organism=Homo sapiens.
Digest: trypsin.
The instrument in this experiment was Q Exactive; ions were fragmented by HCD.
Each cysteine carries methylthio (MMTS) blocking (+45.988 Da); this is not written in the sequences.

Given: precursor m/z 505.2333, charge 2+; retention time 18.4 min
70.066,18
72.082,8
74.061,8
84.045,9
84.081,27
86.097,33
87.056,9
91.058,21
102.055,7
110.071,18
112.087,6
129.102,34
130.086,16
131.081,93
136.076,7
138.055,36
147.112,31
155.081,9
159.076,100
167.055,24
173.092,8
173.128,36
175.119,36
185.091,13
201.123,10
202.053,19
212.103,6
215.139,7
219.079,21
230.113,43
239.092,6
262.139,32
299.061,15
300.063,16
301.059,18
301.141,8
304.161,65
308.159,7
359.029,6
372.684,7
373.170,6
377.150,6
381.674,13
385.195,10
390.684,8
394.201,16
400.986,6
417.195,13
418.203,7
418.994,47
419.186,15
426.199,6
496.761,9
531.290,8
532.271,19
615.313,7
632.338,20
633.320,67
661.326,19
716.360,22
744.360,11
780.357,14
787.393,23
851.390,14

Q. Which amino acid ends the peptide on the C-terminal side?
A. Arginine, i.e. R.

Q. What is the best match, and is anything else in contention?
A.
  SAAM(+15.99)TLN(+0.98)ER, 0.99

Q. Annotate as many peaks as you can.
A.
imm. T: 74.061
imm. E-H2O: 84.045
imm. L/I: 86.097
imm. E: 102.055
imm. R-NH3: 112.087
a2: 131.081
b2: 159.076
y1: 175.119
b3-H2O: 212.103
int. TL: 215.139
int. AM(+15.99): 219.079
b3: 230.113
y2: 304.161
y5-H2O²⁺: 308.159
b4: 377.150
y6-H2O²⁺: 381.674
y6²⁺: 390.684
y7-CH4SO²⁺: 394.201
y7-H2O²⁺: 417.195
y3: 419.186
y7²⁺: 426.199
y4: 532.271
y5-H2O: 615.313
y5: 633.320
y6-CH4SO: 716.360
y6: 780.357
y7-CH4SO: 787.393
y7: 851.390